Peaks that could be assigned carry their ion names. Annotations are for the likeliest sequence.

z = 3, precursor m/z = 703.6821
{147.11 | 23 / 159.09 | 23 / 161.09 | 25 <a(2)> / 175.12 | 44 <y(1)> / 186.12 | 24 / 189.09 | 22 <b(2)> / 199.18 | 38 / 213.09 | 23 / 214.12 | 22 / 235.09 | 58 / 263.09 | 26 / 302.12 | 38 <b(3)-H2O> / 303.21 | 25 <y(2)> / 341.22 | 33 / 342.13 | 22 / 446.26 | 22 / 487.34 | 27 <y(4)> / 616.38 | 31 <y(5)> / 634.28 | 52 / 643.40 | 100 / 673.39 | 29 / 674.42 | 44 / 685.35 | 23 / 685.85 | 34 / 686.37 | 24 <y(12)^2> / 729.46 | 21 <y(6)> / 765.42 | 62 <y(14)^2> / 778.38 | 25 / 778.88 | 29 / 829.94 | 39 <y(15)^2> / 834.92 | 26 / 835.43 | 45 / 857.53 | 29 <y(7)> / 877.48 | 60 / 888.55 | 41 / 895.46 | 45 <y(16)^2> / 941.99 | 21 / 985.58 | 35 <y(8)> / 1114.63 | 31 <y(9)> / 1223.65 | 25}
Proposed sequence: TSMMEGTGSLEQQLEAIKR
Probability: 0.99
Other possibilities: none found
Calculated monoisotopic mass: 2108.0242 Da
Matched intensity: 36%
Bond coverage: 13 of 18
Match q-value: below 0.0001
Residues the ladder does not order: T1-S2, G6-T7, G8-L10, A16-I17

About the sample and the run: Sample from Diaphorina citri. Enzyme: trypsin. Instrument: Q Exactive.